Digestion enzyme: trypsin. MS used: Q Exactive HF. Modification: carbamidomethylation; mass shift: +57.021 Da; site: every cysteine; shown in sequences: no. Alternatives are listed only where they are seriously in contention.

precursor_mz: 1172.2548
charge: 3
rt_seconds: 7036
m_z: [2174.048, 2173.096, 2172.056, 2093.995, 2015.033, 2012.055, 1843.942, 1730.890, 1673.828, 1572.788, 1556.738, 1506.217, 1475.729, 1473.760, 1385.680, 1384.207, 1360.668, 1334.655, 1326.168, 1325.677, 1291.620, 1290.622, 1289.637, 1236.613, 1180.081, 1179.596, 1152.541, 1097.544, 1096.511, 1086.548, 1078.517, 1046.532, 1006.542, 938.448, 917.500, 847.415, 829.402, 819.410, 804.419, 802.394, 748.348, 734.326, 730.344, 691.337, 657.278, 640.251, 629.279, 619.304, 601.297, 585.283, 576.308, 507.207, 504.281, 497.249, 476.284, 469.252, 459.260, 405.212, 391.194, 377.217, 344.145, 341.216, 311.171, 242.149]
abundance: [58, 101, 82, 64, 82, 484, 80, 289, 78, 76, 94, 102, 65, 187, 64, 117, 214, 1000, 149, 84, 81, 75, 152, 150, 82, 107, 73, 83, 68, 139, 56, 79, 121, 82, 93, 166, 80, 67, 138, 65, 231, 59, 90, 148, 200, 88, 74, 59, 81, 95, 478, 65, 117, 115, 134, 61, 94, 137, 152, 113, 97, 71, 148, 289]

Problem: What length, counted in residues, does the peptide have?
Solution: 32 amino acid residues.

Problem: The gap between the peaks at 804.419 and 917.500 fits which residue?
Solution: The spacing comes out at 113.081. That corresponds to leucine or isoleucine (L/I), residue mass 113.084.

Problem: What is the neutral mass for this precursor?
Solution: By the relation M = (m/z − 1.00728) × 3, M is 3513.743 Da.

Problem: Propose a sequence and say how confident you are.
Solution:
* GLAYVDEVPVNWCPALGTVLANEEIIDGKSER, probability 99%

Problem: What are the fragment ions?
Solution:
- y24++, 1334.655
- y19, 2012.055
- y5, 576.308
- b3, 242.149
- y16, 1730.890
- b7, 748.348
- y12, 1360.668
- int. PVNWC, 657.278
- y13, 1473.760
- b8, 847.415
- y3, 391.194
- y11, 1289.637
- y22++, 1236.613
- y24-NH3++, 1326.168
- int. PVN, 311.171
- y6, 691.337
- y20++, 1086.548
- y7, 804.419
- b4, 405.212
- a5, 476.284
- y19++, 1006.542
- y25++, 1384.207
- b5, 504.281
- int. PVNW, 497.249
- a4, 377.217
- y21++, 1179.596
- y27++, 1506.217
- int. VDE, 344.145
- y8++, 459.260
- y8, 917.500
- b7-H2O, 730.344
- y20, 2172.056
- b6-H2O, 601.297
- y17, 1843.942
- b8-H2O, 829.402
- y9, 1046.532
- int. YVDE, 507.207
- b6, 619.304

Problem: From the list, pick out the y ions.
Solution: y3, y5, y6, y7, y8, y9, y11, y12, y13, y16, y17, y19, y20, y21, y22, y24, y25 and y27.

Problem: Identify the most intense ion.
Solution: What appears at m/z 1334.655 is y24++, namely the last 24 residues (PVNWCPALGTVLANEEIIDGKSER), charge 2+.

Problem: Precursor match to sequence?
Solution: That is an error of -0.7 ppm, since the calculated m/z is 1172.2556.

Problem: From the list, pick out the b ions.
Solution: b3, b4, b5, b6, b7 and b8.